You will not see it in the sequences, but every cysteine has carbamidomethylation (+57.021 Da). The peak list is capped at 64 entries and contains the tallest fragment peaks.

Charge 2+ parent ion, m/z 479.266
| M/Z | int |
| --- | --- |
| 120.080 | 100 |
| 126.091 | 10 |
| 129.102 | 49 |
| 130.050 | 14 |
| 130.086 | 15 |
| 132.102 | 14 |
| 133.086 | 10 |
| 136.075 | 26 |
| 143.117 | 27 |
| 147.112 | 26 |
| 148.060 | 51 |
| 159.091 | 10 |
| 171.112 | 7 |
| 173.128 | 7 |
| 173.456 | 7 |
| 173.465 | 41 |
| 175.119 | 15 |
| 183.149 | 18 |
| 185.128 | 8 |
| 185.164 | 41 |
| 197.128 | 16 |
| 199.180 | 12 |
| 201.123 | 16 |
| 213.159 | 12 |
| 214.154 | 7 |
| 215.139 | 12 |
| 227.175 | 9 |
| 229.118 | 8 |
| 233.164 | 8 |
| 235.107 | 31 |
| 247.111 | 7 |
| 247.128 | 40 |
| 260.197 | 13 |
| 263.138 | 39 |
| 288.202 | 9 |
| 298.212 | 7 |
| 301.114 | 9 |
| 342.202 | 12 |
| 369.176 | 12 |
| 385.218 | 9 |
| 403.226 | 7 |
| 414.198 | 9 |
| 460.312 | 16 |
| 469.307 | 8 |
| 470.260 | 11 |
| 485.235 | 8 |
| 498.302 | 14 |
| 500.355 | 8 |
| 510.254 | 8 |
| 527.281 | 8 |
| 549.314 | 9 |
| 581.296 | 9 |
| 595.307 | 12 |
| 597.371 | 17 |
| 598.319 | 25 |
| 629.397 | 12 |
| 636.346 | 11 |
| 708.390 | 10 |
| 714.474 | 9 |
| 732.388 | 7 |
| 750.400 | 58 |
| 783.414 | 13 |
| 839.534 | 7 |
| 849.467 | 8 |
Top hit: QGDILAIVE
Assignment confidence: 0.99
Molecular formula: C42H72N10O15
Monoisotopic mass: 956.5179 Da
Share of listed intensity explained: 19%
Neutral mass: 956.517 Da
Fragment assignments: y1-H2O 130.050; y1 148.060; y2-H2O 229.118; y2 247.128; b3 301.114; y3-H2O 342.202; b4 414.198; parent-H2O 2+ 470.260; b5-NH3 510.254; b5 527.281; b6-NH3 581.296; b6 598.319

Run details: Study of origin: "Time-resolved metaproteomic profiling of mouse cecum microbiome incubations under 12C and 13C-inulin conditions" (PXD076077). Enzyme: trypsin. Recorded with HCD fragmentation (instrument: Orbitrap Fusion).